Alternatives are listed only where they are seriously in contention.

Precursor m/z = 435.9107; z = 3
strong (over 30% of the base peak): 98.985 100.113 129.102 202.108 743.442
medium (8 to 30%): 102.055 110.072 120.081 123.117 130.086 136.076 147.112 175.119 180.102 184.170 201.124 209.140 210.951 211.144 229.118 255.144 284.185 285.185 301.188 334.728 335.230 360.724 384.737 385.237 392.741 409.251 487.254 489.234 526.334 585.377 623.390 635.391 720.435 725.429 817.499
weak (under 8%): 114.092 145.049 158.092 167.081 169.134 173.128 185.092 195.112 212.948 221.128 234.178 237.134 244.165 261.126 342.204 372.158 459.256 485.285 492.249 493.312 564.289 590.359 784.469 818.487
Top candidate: VEIM(ox)PPPPK(cam)PK
Reliability: 0.70
Neutral mass: 1304.710 Da
Fragment ions: imm(E) 102.055, y1-H2O 129.102, y1-NH3 130.086, y1 147.112, a2 201.124, b2 229.118, y2 244.165, b3 342.204, y6++ 360.724, y7++ 409.251, b4 489.234, y4 526.334, y5 623.390, y6 720.435, y7 817.499

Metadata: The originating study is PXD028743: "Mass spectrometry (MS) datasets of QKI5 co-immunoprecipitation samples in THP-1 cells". Sample: Homo sapiens. Sample details: strain: THP-1; material: nuclear lysate; treatment: anti-QKI5 immunoprecipitation. The protease here was trypsin. Acquired on Q Exactive with HCD.